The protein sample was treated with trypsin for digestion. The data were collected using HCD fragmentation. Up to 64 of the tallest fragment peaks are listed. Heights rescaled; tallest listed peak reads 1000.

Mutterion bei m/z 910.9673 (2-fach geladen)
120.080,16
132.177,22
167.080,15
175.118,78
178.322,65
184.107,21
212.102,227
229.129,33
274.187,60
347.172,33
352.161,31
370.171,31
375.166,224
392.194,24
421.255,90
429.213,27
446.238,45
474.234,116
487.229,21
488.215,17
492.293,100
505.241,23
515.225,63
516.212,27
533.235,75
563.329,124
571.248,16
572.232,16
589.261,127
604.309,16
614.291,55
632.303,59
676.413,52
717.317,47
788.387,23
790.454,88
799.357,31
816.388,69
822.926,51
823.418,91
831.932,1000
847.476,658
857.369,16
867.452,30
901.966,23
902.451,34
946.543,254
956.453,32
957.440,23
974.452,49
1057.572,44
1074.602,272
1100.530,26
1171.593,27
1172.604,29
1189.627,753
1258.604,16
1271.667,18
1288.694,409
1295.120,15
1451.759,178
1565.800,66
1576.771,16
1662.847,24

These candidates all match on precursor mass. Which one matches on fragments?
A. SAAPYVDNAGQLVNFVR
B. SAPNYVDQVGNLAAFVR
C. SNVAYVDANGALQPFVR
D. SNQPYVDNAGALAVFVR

Answer: B (SAPNYVDQVGNLAAFVR). The b and y ions that match come to 6 for A, 22 for B, 4 for C and 4 for D.

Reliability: 0.99
Annotation:
120.08 → imm. F
175.12 → y1
184.11 → int(PN-CO)
212.10 → int(PN)
274.19 → y2
352.16 → b4-H2O
370.17 → b4
375.17 → int(PNY)
421.26 → y3
474.23 → int(PNYV)
492.29 → y4
505.24 → a5
515.23 → b5-H2O
516.21 → b5-NH3
533.24 → b5
563.33 → y5
589.26 → int(PNYVD)
604.31 → a6
614.29 → b6-H2O
632.30 → b6
676.41 → y6
717.32 → int(PNYVDQ)
790.45 → y7
822.93 → y15-H2O²⁺
823.42 → y15-NH3²⁺
831.93 → y15²⁺
847.48 → y8
857.37 → b8-H2O
867.45 → y16²⁺
901.97 → precursor-H2O²⁺
902.45 → precursor-NH3²⁺
946.54 → y9
956.45 → b9-H2O
974.45 → b9
1057.57 → y10-NH3
1074.60 → y10
1172.60 → y11-NH3
1189.63 → y11
1258.60 → b12
1271.67 → y12-NH3
1288.69 → y12
1451.76 → y13
1565.80 → y14
1662.85 → y15